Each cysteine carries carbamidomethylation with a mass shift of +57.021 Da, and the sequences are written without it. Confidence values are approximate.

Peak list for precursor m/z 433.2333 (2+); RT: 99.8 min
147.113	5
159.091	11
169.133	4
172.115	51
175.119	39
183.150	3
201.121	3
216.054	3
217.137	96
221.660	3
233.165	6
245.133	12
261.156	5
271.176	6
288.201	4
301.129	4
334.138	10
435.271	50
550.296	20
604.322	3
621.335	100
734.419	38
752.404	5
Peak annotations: 175.119 is y1 | 288.201 is y2 | 435.271 is y3 | 550.296 is y4 | 621.335 is y5 | 734.419 is y6 | 245.133 is b2 | 271.176 is y2-NH3 | 217.137 is a2 | 334.138 is int. ADF
Candidates:
1. MIADFLR | 50%
2. MLADFLR | 50%

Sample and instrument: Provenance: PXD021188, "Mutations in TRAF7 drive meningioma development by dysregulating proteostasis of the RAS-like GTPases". The sample was prepared from Homo sapiens. Sample conditions: material: primary meningeal cells; extract: tryptic digest, total proteome. Proteolysis was carried out with trypsin. Tandem mass spectra were obtained on Q Exactive HF.